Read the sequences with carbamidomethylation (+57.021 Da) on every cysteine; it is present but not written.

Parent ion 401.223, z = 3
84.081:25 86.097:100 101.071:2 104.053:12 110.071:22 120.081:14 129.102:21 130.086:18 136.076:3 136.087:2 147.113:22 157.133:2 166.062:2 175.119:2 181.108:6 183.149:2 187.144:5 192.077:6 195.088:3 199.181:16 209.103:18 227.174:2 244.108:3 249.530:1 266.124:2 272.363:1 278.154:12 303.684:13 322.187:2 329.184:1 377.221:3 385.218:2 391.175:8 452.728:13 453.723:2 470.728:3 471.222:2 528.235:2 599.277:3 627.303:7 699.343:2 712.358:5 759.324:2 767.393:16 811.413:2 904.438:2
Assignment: LIAHGWFVMK (99%)
Chemical formula: C59H88N14O11S
Bonds covered: 6 of 9
Taxon: Streptococcus mutans
Stretches of unproven order: G5-F7
Peaks accounted for: 84.081 Imm-K-NH3; 86.097 Imm-L/I; 104.053 Imm-M; 110.071 Imm-H; 120.081 Imm-F; 129.102 y1-H2O; 130.086 y1-NH3; 147.113 y1; 181.108 AH-CO internal; 195.088 HG internal; 199.181 a2; 209.103 AH internal; 227.174 b2; 244.108 GW internal; 266.124 AHG internal; 278.154 y2; 322.187 IAH internal; 377.221 y3; 391.175 GWF internal; 452.728 y7++; 528.235 HGWF internal; 767.393 y6; 904.438 y7

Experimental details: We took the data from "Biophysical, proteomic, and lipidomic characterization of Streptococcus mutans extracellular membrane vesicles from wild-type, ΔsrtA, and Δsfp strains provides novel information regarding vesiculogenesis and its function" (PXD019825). The sample is from Streptococcus mutans serotype C. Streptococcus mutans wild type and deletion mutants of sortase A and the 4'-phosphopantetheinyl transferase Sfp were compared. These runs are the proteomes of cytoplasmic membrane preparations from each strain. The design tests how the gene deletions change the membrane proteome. Recorded for this sample: material: cytoplasmic membrane; medium: Terleckyj defined medium; genotype: wild type. Proteins were proteolysed with trypsin. These spectra were measured on Q Exactive HF.